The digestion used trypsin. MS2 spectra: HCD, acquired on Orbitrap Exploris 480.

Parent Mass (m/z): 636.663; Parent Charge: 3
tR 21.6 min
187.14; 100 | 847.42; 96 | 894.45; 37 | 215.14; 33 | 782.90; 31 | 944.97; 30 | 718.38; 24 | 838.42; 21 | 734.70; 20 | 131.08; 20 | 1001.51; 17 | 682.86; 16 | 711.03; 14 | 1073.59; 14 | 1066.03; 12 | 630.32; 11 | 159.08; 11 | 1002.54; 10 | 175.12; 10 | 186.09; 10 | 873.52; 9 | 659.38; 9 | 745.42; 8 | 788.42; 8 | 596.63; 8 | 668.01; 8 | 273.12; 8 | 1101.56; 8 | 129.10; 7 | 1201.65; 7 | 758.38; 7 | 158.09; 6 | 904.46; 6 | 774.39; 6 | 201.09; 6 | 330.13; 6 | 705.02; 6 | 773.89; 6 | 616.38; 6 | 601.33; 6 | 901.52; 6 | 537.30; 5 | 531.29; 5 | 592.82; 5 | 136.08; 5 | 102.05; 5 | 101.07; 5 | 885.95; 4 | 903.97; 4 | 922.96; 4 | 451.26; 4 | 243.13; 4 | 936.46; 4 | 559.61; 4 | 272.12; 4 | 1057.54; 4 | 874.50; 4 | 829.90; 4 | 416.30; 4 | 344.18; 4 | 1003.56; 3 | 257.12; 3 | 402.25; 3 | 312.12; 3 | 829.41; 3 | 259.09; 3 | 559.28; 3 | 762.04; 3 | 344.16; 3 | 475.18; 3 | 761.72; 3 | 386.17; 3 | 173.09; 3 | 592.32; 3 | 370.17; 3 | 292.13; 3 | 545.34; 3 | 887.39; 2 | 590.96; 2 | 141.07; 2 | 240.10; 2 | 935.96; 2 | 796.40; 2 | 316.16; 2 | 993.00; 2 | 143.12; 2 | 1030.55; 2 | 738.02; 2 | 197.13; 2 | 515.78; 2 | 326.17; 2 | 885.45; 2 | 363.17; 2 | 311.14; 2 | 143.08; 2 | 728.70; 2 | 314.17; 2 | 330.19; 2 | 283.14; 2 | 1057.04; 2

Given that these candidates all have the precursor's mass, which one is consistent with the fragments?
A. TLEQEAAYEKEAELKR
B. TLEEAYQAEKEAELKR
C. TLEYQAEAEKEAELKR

Option B, TLEEAYQAEKEAELKR.

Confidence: 99%
Assigned peaks:
m/z 101.07: imm Q
m/z 102.05: imm E
m/z 136.08: imm Y
m/z 158.09: y1-NH3
m/z 173.09: internal-EA-CO
m/z 175.12: y1
m/z 187.14: a2
m/z 197.13: b2-H2O
m/z 201.09: internal-EA
m/z 215.14: b2
m/z 243.13: internal-LE
m/z 259.09: internal-EE
m/z 292.13: internal-YQ
m/z 312.12: internal-EEA-H2O
m/z 314.17: internal-AEL
m/z 326.17: b3-H2O
m/z 330.13: internal-EEA
m/z 344.18: b3
m/z 363.17: internal-AYQ
m/z 416.30: y3
m/z 537.30: y9^2
m/z 545.34: y4
m/z 592.32: y10-H2O^2
m/z 592.82: y10-NH3^2
m/z 601.33: y10^2
m/z 616.38: y5
m/z 682.86: y11^2
m/z 718.38: y12^2
m/z 745.42: y6
m/z 773.89: y13-H2O^2
m/z 774.39: y13-NH3^2
m/z 782.90: y13^2
m/z 838.42: y14-H2O^2
m/z 847.42: y14^2
m/z 873.52: y7
m/z 903.97: y15^2
m/z 1073.59: y9
m/z 1201.65: y10
Likely interfering peptide: SANAAEITPSRSSNEELEKELNR/4 at m/z 637.07, with b2 159.08, b3 273.12, b4 344.16, y3 402.25, y4 531.29, y5 659.38, y6 788.42, y8 1030.55